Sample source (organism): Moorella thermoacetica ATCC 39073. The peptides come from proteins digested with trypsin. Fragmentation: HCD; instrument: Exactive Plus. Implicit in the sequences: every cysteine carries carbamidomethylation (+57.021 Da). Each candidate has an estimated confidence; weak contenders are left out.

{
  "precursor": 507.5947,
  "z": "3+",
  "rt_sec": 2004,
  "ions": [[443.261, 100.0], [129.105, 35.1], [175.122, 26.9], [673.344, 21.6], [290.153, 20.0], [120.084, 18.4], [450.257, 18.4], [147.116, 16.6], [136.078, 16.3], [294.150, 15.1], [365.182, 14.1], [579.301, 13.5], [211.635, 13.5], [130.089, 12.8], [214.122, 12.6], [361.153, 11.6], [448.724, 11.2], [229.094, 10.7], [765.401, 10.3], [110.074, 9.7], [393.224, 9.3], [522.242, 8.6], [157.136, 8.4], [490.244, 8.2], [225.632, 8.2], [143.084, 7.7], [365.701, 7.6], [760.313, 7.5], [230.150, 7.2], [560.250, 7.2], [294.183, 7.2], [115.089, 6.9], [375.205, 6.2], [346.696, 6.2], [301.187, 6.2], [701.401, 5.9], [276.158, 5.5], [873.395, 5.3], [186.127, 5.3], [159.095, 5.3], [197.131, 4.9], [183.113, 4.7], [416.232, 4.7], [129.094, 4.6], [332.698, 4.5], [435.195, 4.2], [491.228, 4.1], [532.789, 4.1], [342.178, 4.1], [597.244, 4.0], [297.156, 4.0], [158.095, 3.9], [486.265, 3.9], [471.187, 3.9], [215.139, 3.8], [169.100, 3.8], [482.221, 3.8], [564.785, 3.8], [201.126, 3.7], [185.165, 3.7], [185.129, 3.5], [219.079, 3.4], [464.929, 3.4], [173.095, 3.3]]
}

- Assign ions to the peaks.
  y2+ at 294.183, y3++ at 183.113, b4+ at 450.257, b4++ at 225.632, b5+ at 579.301, b5++ at 290.153, b6++ at 346.696, b7++ at 375.205, b8++ at 448.724, b9++ at 522.242, y7-CH4SO+ at 765.401, p-CH4SO+++ at 486.265

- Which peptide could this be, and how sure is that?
  GRVHELGM(+15.99)M(+15.99)IAFK (confident, 99%)